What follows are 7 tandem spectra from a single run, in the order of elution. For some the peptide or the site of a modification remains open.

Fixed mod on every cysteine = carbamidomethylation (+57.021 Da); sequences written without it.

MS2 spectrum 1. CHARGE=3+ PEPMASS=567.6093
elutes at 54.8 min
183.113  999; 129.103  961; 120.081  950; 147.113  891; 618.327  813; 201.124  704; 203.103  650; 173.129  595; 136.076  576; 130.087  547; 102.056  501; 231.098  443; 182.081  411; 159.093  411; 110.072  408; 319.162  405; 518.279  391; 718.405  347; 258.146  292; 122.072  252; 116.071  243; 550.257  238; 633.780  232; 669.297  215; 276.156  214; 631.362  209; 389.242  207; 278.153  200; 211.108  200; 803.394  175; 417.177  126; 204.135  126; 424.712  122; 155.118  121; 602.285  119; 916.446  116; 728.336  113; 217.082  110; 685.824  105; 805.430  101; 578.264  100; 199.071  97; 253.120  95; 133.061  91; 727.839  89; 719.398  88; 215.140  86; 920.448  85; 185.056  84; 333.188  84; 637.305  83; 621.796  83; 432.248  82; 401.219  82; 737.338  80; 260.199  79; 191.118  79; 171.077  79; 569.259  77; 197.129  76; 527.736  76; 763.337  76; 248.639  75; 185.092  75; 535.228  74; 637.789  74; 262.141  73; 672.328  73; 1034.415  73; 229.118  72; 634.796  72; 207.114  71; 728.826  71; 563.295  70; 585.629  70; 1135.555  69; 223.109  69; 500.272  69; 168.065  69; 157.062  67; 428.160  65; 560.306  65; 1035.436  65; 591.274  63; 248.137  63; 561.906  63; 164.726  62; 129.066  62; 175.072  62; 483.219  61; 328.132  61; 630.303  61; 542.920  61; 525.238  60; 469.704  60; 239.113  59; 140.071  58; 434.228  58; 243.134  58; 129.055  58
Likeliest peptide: EVETHANN(deam)SSIELEK
Certainty: 90%
Lower-ranked matches: EVETHAN(deam)NSSIELEK (5%)
Positional isomers that this scan does not fully resolve.
Species: Homo sapiens | Stretches of unproven order: E1-V2, H5-N7
Fragment ions (first sequence):
102.056	a1
110.072	Imm-H
129.103	y1-H2O
130.087	y1-NH3
147.113	y1
201.124	a2
211.108	b2-H2O
229.118	b2
258.146	y2-H2O
276.156	y2
389.242	y3
500.272	y4-H2O
518.279	y4
578.264	b5-H2O
621.796	y11++
631.362	y5
672.328	y12++
718.405	y6
727.839	y13-H2O++
728.336	y13-NH3++
763.337	b7-H2O
805.430	y7
920.448	y8

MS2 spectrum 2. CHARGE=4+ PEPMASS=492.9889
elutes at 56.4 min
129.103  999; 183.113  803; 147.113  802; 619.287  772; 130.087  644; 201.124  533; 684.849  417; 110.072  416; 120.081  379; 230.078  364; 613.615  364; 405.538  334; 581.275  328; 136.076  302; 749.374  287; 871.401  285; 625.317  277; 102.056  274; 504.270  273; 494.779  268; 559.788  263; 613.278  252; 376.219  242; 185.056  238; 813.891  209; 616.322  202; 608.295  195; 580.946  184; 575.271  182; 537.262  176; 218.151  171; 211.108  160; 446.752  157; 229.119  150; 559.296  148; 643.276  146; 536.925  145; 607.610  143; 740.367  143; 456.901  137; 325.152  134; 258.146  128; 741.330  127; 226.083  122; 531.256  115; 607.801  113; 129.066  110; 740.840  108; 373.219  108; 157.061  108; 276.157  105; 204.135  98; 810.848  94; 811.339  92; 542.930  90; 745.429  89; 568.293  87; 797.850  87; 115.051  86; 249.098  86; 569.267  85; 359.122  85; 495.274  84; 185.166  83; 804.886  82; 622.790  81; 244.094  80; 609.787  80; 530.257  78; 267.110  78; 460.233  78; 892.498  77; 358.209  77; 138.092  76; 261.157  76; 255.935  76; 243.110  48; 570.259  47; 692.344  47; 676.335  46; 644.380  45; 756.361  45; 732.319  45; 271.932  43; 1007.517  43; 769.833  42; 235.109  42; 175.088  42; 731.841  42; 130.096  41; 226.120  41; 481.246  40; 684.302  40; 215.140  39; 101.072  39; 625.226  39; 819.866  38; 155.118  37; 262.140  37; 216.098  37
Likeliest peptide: LN(deam)NEEHNELREVDGTAK
Certainty: 60%
Lower-ranked matches: LNN(deam)EEHNELREVDGTAK (40%)
Positional isomers that this scan does not fully resolve.
Species: Homo sapiens
Fragment ions (first sequence):
102.056	Imm-E
110.072	Imm-H
129.103	y1-H2O
130.087	y1-NH3
147.113	y1
201.124	a2
211.108	b2-H2O
218.151	y2
229.119	b2
325.152	b3-H2O
358.209	y4-H2O
359.122	int(N(deam)NE)
376.219	y4
456.901	y12+++
494.779	y9++
542.930	y14+++
559.296	y10++
580.946	y15+++
581.275	y15+++ 13C
607.801	y11-NH3++
616.322	y11++
619.287	y16+++
676.335	y12-NH3++
684.849	y12++
740.367	y13-H2O++
749.374	y13++
804.886	y14-H2O++
813.891	y14++

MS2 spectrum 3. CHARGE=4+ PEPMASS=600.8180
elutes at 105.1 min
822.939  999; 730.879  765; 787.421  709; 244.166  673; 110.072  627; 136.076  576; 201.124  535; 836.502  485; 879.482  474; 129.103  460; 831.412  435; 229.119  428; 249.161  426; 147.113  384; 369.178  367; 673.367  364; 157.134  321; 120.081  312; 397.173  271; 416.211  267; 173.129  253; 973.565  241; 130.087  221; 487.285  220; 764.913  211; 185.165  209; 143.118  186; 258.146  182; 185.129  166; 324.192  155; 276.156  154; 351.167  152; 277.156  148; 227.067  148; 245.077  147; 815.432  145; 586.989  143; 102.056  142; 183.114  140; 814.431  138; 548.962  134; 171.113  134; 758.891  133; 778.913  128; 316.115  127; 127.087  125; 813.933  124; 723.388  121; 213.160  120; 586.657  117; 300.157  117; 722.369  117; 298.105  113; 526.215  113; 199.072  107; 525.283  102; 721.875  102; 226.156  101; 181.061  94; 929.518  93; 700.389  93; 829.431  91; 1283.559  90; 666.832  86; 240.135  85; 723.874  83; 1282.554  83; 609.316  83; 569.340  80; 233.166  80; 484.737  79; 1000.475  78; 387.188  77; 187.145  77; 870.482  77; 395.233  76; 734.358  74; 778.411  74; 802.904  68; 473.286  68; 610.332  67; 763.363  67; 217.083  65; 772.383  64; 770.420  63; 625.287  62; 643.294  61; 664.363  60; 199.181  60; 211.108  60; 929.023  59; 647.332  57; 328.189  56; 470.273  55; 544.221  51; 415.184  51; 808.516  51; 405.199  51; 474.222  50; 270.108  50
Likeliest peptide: EDAVEVLAIDN(deam)TSVRNRQIEK
Certainty: 40%
Lower-ranked matches: EDAVEVLAIDNTSVRN(deam)RQIEK (35%); EDAVEVLAIDNTSVRNRQ(deam)IEK (20%)
Positional isomers that this scan does not fully resolve.
Species: Homo sapiens
Fragment ions (first sequence):
102.056	a1
129.103	y1-H2O
130.087	y1-NH3
147.113	y1
217.083	a2
227.067	b2-H2O
245.077	b2
258.146	y2-H2O
276.156	y2
298.105	b3-H2O
300.157	int(AVE)
316.115	b3
328.189	int(VEV)
387.188	a4
397.173	b4-H2O
415.184	b4
525.283	y13+++
526.215	b5-H2O
544.221	b5
548.962	y14+++
586.657	y15+++
586.989	y15+++ 13C
625.287	b6-H2O
643.294	b6
664.363	y11-H2O++
673.367	y11++
721.875	y12-H2O++
722.369	y12-NH3++
730.879	y12++
770.420	y6-NH3
778.411	y13-H2O++
778.913	y13-NH3++
787.421	y13++
813.933	y14-H2O++
814.431	y14-NH3++
822.939	y14++
870.482	y15-H2O++
879.482	y15++
929.023	y16++
929.518	y16++ 13C

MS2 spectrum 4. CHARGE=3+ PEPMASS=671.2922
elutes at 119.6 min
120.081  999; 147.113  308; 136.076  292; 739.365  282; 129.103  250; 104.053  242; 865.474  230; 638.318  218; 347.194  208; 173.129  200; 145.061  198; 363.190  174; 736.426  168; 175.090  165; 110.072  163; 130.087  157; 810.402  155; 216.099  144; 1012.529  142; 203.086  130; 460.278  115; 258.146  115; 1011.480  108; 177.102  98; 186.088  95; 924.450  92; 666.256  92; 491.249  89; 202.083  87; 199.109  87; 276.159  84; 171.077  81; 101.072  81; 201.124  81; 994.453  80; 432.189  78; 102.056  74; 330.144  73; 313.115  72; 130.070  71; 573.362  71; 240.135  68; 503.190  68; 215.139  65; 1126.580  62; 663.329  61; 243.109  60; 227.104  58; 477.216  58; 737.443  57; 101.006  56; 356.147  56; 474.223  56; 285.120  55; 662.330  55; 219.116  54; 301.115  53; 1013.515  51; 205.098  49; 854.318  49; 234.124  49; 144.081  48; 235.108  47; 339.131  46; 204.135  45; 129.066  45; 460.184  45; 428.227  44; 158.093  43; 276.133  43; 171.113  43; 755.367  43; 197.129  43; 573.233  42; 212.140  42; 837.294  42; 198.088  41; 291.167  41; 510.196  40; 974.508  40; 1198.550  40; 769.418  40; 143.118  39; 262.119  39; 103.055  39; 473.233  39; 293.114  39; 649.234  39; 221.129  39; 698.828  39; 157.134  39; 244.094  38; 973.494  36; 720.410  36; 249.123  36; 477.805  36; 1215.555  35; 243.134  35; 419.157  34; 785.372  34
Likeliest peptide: MAGNEYMGFSNATFQSEK
Certainty: 99%
Species: Homo sapiens | Stretches of unproven order: M1-A2, G3-E5
Fragment ions:
101.072	Imm-Q
102.056	Imm-E
104.053	Imm-M
120.081	Imm-F
129.066	int(AG)
129.103	y1-H2O
130.070	y2-NH3++
130.087	y1-NH3
136.076	Imm-Y
147.113	y1
158.093	int(NA-CO)
175.090	a2
177.102	int(GF-CO)
186.088	int(NA)
198.088	int(QS-H2O)
202.083	int(SN)
203.086	b2
205.098	int(GF)
216.099	int(QS)
221.129	int(TF-CO)
235.108	int(FS)
243.109	int(AGN)
244.094	int(NE)
249.123	int(TF)
258.146	y2-H2O
276.133	int(FQ)
276.159	y2
293.114	int(EY)
301.115	int(GNE)
363.190	y3
473.233	y4-H2O
474.223	y4-NH3
491.249	y4
503.190	b5
638.318	y5
649.234	b6-NH3
666.256	b6
739.365	y6
810.402	y7
837.294	b8-NH3
854.318	b8
924.450	y8
994.453	y9-NH3
1011.480	y9
1198.550	y11-NH3
1215.555	y11

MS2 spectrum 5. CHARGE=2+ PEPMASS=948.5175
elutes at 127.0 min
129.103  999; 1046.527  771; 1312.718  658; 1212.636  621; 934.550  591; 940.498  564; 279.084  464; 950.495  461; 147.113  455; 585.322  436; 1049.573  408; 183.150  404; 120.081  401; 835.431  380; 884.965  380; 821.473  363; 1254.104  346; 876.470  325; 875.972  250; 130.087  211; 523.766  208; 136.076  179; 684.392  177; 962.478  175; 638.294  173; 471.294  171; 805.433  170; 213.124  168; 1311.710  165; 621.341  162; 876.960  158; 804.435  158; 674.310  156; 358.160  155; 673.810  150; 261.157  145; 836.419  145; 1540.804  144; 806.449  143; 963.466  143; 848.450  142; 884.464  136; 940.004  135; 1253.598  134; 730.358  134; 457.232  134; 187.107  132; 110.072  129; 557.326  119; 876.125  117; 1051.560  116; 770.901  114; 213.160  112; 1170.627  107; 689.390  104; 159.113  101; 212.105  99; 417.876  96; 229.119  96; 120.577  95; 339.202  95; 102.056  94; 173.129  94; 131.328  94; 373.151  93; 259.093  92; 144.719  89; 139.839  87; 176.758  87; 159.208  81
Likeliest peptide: KVEEVVYDLSIRGFNK
Certainty: 99%
Species: Homo sapiens | Stretches of unproven order: V2-V5, S10-I11, R12-F14
Fragment ions:
102.056	Imm-E
120.081	Imm-F
129.103	y1-H2O
130.087	y1-NH3
136.076	Imm-Y
147.113	y1
261.157	y2
339.202	b3-H2O
358.160	int(VEE)
457.232	int(VEEV)
557.326	a5
585.322	b5
621.341	y5
684.392	b6
804.435	y7-NH3
821.473	y7
875.972	y15-NH3++
876.470	y15-NH3++ 13C
884.464	y15++
934.550	y8
940.004	p-NH3++
962.478	b8
1049.573	y9
1212.636	y10
1311.710	y11

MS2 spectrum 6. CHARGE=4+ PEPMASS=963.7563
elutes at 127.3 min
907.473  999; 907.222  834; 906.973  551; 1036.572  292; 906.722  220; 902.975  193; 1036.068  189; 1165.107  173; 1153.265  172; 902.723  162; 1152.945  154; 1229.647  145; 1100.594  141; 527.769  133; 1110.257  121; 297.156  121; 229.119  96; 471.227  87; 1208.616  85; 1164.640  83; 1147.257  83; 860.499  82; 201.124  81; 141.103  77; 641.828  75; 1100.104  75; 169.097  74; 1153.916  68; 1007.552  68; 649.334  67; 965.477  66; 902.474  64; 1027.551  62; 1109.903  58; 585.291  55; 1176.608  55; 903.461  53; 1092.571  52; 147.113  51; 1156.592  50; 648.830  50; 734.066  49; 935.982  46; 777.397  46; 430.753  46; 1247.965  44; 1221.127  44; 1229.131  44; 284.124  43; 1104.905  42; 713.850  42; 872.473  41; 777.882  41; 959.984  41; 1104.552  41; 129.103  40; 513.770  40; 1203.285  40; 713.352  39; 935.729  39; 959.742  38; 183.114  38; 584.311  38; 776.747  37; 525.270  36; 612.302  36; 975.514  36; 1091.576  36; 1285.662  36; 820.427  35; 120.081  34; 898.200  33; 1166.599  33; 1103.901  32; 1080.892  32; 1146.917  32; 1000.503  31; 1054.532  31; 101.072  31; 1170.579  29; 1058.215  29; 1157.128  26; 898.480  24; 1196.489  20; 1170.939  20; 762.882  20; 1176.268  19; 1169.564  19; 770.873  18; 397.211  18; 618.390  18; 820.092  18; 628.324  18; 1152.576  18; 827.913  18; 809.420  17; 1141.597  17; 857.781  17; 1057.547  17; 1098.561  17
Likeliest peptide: LDPAQSASRENLLEEQGSIALRQEQIDNQTRITK
Certainty: 90%
Species: Homo sapiens | Stretches of unproven order: L1-D2, A7-N11, S18-I26, N28-Q29, T30-T33
Fragment ions:
101.072	Imm-Q
129.103	y1-H2O
147.113	y1
201.124	a2
229.119	b2
397.211	b4
430.753	y7++
525.270	b5
585.291	b11++
612.302	b6
618.390	y5
641.828	b12++
762.882	b14++
776.747	y20+++
860.499	y7
898.480	y15-H2O++
906.722	y32++++
906.973	y32++++ 13C
907.222	y32++++ 13C2
907.473	y32++++ 13C3
975.514	y8
1007.552	y17++
1027.551	y18-NH3++
1036.068	y18++
1036.572	y18++ 13C
1080.892	y28+++
1091.576	y19-NH3++
1100.104	y19++
1109.903	y29+++
1152.576	y30+++
1164.640	y20++
1169.564	b11
1176.268	y31+++
1176.608	y31+++ 13C
1208.616	y32+++
1229.131	y21++
1285.662	y22++

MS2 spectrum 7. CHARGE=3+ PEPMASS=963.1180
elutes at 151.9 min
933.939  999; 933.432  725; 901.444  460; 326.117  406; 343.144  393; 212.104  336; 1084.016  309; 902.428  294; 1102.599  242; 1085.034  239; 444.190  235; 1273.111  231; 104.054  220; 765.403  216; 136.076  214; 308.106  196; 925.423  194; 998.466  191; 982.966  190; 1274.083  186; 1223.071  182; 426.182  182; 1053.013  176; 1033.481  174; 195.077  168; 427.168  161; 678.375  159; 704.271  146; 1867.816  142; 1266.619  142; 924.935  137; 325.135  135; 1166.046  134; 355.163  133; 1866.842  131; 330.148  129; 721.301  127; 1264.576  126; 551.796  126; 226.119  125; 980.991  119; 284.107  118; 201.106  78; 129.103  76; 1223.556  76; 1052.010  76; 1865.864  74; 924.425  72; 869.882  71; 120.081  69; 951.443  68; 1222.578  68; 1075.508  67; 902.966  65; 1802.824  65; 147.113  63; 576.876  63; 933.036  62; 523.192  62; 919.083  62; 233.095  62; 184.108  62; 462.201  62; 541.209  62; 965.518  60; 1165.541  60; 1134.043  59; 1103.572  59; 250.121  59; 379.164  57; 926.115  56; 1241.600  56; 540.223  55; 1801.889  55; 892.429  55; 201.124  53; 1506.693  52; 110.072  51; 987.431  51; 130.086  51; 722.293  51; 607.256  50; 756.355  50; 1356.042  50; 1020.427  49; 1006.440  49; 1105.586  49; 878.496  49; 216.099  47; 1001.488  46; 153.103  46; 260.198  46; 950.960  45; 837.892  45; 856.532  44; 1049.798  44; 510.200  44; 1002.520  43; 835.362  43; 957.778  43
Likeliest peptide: NPMTNYTTVPQEFM(ox)DHSISPFMRK
Certainty: 99%
Species: Homo sapiens | Stretches of unproven order: N1-P2, P10-E12, F13-D15, P20-R23
Fragment ions:
104.054	Imm-M
110.072	Imm-H
120.081	Imm-F
129.103	y1-H2O
130.086	y1-NH3
136.076	Imm-Y
147.113	y1
184.108	a2
195.077	b2-NH3
201.124	int(TV)
212.104	b2
216.099	int(TN)
226.119	int(PQ)
233.095	int(MT)
325.135	b3-H2O
326.117	b3-NH3
330.148	int(PMT)
343.144	b3
355.163	int(PQE)
379.164	int(TNY)
426.182	b4-H2O
427.168	b4-NH3
444.190	b4
510.200	int(MTNY)
540.223	b5-H2O
541.209	b5-NH3
551.796	y9++
607.256	int(PMTNY)
678.375	y5
704.271	b6-NH3
721.301	b6
756.355	y12++
765.403	y6
878.496	y7
924.425	y15-H2O++
924.935	y15-NH3++
933.432	y15++
933.939	y15++ 13C
965.518	y8
982.966	y16++
1033.481	y17++
1075.508	y18-NH3++
1084.016	y18++
1102.599	y9
1165.541	y19++
1166.046	y19++ 13C
1222.578	y20++
1223.071	y20++ 13C
1264.576	y21-NH3++
1273.111	y21++
1865.864	y15

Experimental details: The sample was obtained from Homo sapiens. The sample: method: Q Exactive, LC-MS/MS. The digesting enzyme was trypsin. The fragmentation method was HCD.